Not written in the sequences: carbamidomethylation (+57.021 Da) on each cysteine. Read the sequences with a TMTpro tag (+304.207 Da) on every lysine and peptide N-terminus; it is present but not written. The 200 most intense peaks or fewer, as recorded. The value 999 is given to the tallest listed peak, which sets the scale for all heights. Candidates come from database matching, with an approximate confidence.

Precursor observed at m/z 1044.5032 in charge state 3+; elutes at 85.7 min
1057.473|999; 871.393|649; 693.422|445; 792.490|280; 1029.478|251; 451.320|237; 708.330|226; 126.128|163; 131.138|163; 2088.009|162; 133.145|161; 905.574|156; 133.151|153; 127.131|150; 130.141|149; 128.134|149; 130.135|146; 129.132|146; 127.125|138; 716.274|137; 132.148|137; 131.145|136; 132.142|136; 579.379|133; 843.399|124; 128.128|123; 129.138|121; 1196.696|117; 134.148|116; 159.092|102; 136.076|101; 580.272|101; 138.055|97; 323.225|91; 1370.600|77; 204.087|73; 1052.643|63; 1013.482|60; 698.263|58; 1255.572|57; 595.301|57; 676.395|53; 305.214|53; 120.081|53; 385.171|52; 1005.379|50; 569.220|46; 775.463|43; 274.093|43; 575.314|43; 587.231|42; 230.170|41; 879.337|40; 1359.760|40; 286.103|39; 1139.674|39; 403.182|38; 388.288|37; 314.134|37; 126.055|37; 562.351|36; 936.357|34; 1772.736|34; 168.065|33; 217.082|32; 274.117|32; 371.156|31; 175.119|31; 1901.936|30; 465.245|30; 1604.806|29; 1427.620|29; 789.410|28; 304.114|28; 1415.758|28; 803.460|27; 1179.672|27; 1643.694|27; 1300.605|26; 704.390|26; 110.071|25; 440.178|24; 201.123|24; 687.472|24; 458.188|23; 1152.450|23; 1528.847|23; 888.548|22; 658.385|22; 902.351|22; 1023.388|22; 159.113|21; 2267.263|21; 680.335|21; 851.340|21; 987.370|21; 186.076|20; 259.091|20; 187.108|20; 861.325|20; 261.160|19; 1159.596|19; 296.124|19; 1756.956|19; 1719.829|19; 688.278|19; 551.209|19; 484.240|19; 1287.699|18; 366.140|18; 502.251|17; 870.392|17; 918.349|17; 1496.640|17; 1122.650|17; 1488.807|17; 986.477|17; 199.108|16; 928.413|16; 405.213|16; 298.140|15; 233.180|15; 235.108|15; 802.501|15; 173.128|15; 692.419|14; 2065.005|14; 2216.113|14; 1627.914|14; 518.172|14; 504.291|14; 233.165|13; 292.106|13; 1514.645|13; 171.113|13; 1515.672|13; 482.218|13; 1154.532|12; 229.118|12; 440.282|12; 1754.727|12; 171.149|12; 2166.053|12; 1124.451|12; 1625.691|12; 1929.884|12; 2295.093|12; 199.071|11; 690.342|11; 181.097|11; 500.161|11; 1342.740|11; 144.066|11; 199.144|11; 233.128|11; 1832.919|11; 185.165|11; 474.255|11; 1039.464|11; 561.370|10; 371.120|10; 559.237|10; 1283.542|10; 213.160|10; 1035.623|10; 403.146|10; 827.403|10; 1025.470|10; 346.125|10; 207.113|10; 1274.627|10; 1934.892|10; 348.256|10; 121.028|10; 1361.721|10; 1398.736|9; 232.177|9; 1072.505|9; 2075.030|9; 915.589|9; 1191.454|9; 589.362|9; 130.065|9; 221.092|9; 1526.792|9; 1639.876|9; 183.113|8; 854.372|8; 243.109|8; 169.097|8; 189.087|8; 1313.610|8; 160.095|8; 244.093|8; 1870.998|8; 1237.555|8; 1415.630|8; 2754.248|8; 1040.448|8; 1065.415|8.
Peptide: CDQYWPTDGSEEYGSFLVNQK (confident)
Elemental formula: C127[13C]14H205N29[15N]4O45S
Error: +1.2 ppm
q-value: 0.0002
Neutral mass: 3130.488 Da
Residues the ladder does not order: none
Annotated peaks:
- immonium F, 120.081
- reporter ion, 126.128
- reporter ion, 127.125
- reporter ion, 127.131
- reporter ion, 128.128
- reporter ion, 128.134
- reporter ion, 129.132
- reporter ion, 129.138
- reporter ion, 130.135
- reporter ion, 130.141
- reporter ion, 131.138
- reporter ion, 131.145
- reporter ion, 132.142
- reporter ion, 132.148
- reporter ion, 133.145
- reporter ion, 133.151
- reporter ion, 134.148
- immonium Y, 136.076
- immonium W, 159.092
- immonium W 13C, 160.095
- int PT-CO, 171.113
- int PT-H2O, 181.097
- int LV-CO, 185.165
- int TD-CO, 189.087
- int TD-H2O, 199.071
- int PT, 199.108
- int SF-CO, 207.113
- int LV, 213.160
- int TD, 217.082
- int YG, 221.092
- int FL-CO, 233.165
- int SF, 235.108
- int NQ, 243.109
- int DQ, 244.093
- int EE, 259.091
- int FL, 261.160
- int PTD-H2O, 296.124
- whole tag, 305.214
- int PTD, 314.134
- int SEE, 346.125
- int PTDG, 371.156
- int GSEE, 403.146
- int GSFL, 405.213
- y1, 451.320
- int PTDGS, 458.188
- b1, 465.245
- y2-H2O, 561.370
- y2-NH3, 562.351
- y2, 579.379
- b2, 580.272
- int PTDGSE, 587.231
- y3-NH3, 676.395
- a3, 680.335
- y3, 693.422
- b3, 708.330
- y4-NH3, 775.463
- y4, 792.490
- a4, 843.399
- b4-NH3, 854.372
- b4, 871.393
- y5-NH3, 888.548
- y5, 905.574
- a5, 1029.478
- y6-NH3, 1035.623
- b5-H2O, 1039.464
- b5-NH3, 1040.448
- y6, 1052.643
- b5, 1057.473
- y7-NH3, 1122.650
- y7, 1139.674
- b6, 1154.532
- y8-NH3, 1179.672
- y8, 1196.696
- b7-H2O, 1237.555
- b7, 1255.572
- y9-NH3, 1342.740
- y9, 1359.760
- b8, 1370.600
- b9, 1427.620
- y10, 1488.807
- b10-H2O, 1496.640
- b10, 1514.645
- b11-H2O, 1625.691
- b11, 1643.694
- b12-H2O, 1754.727
- b12, 1772.736
- y16, 2075.030

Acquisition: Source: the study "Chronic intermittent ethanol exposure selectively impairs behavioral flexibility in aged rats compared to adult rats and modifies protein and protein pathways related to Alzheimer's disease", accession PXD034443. Material from Rattus norvegicus was analysed. Recorded for this sample: material: hippocampus; time: young adult (8 weeks old at start); tmt mix: ethanol gavage and water gavage rats; fraction: 21. The protein sample was treated with trypsin for digestion. Tandem mass spectra were obtained on Q Exactive HF.